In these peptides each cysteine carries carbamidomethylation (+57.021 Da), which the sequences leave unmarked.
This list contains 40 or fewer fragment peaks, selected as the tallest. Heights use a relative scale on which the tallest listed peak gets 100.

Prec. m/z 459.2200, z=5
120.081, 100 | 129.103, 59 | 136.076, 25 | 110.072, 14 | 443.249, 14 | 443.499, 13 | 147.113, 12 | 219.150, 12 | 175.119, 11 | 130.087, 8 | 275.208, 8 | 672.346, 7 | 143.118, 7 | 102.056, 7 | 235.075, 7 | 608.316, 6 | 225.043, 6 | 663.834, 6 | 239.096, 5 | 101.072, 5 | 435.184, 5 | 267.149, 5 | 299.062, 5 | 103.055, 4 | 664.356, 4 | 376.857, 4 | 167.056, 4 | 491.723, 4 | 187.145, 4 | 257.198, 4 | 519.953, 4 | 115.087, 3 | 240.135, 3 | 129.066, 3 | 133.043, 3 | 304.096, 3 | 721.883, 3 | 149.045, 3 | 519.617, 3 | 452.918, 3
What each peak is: y1 = 147.113, y2 = 275.208, y9(2+) = 608.316, y10(2+) = 672.346, y11(2+) = 721.883, b2 = 235.075, y1-H2O = 129.103, y1-NH3 = 130.087, y2-H2O = 257.198, y10-NH3(2+) = 663.834, b3-H2O = 304.096, imm. Q = 101.072, imm. E = 102.056, imm. H = 110.072, imm. F = 120.081, imm. C(cam) = 133.043, imm. Y = 136.076
Candidate peptides:
  M(ox)SSYAFFVQTCREEHKKK (good, 90%)
Mods: oxidation on M1 | Elemental formula: C100H154N28O30S2 | Calculated monoisotopic mass: 2291.0827 Da | Explained intensity: 68% | Bonds covered: 6 of 17 | Order not shown by the fragments: M1-S2, S3-F7, T10-K16

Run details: The sample was obtained from Homo sapiens. Experimental condition: material: peripheral blood mononuclear cells; treatment: inflammatory stimulation; extract: nuclear proteins; method: Q Exactive LC-MS/MS. The digestion used trypsin. Peptides were fragmented with HCD.